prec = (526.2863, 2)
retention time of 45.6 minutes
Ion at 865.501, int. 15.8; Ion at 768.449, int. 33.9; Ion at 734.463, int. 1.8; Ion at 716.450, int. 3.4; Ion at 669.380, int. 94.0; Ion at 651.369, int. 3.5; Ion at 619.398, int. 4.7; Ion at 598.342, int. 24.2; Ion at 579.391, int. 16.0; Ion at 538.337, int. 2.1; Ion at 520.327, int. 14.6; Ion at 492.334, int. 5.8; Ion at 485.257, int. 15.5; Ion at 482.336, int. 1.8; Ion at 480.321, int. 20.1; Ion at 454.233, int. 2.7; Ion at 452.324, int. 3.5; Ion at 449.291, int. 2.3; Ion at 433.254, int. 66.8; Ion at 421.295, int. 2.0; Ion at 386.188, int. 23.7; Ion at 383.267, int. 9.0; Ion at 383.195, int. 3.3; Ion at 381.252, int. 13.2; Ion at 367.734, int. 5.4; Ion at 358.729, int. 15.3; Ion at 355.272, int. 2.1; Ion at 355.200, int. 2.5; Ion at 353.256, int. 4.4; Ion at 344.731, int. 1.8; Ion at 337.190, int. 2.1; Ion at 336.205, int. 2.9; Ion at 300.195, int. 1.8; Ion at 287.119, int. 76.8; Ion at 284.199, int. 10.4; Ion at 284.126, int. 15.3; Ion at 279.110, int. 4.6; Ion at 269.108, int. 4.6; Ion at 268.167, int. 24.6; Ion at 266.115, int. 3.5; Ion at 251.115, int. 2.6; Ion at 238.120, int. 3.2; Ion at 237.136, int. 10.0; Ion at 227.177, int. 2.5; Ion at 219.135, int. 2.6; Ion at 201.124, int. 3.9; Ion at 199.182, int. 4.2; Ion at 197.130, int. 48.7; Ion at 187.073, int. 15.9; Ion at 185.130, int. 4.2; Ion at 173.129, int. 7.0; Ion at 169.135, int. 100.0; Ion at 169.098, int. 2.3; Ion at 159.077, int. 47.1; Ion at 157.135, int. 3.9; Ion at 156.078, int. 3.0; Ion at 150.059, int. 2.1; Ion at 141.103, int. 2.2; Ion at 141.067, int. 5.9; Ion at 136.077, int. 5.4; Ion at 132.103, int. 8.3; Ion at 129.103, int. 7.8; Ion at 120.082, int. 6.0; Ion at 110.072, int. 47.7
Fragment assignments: 150.059 y1, 287.119 y2, 386.188 y3, 485.257 y4, 598.342 y5, 669.380 y6, 768.449 y7, 865.501 y8, 433.254 y8^2+, 187.073 b2, 284.126 b3, 383.195 b4, 454.233 b5, 269.108 y2-18, 266.115 b3-18, 159.077 a2, 355.200 a4, 141.103 int. AP-28, 157.135 int. AL-28, 169.098 int. AP, 169.135 int. PV-28, 185.130 int. AL, 197.130 int. PV, 237.136 int. VH, 268.167 int. APV, 284.199 int. VAL, 336.205 int. VVH, 381.252 int. PVAL, 383.267 int. VALV, 449.291 int. LVVH, 480.321 int. PVALV, 579.391 int. PVALVV, 110.072 H immonium
Plausible peptides:
#1 DAPVALVVHM, probability 99%
Formula: C47H78N12O13S
Theoretical neutral mass: 1050.5532 Da
Precursor mass error: +4.6 ppm
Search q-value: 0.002

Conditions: The analysed material came from Homo sapiens. Sample conditions: strain: Karpas-1106P; material: cells (cell line); health: primary mediastinal large B-cell lymphoma; extract: HLA class-I bound peptides (W6/32 immunopurification). The peptides went into the measurement without being digested by a protease. Data were collected with HCD fragmentation on Q Exactive.